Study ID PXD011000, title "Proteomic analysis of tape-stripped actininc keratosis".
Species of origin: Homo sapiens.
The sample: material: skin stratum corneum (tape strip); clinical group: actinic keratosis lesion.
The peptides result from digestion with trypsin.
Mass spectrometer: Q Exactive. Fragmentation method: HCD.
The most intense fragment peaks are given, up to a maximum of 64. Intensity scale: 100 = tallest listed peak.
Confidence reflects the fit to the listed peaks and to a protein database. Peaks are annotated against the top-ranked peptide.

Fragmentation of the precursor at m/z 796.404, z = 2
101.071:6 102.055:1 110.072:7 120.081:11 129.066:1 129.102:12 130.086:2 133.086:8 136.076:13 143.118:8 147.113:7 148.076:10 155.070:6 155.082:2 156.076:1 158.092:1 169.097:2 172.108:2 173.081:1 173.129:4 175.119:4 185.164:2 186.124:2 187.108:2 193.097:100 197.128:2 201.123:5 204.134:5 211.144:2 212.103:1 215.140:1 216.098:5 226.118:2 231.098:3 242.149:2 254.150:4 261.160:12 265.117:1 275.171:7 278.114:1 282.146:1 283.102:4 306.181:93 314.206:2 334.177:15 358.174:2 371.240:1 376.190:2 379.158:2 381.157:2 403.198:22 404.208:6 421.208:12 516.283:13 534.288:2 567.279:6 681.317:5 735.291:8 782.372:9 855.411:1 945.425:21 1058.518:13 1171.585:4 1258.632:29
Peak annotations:
- y1, 147.11
- y2, 204.13
- y3, 275.17
- y4, 404.21
- y5, 567.28
- y6, 681.32
- y7, 782.37
- y8, 945.43
- y9, 1058.52
- y10, 1171.59
- y11, 1258.63
- b2, 334.18
- b3, 421.21
- b4, 534.29
- y1-H2O, 129.10
- y1-NH3, 130.09
- y2-H2O, 186.12
- y2-NH3, 187.11
- b3-H2O, 403.20
- b4-H2O, 516.28
- a1, 193.10
- a2, 306.18
- int AG-CO, 101.07
- int AG, 129.07
- int IS-CO, 173.13
- int IS, 201.12
- int TN, 216.10
- int YT, 265.12
- int NY, 278.11
- int ISL, 314.21
- int YTN, 379.16
- immonium E, 102.06
- immonium Y, 136.08
First choice: (cam)-YISLIYTNYEAGK (moderate)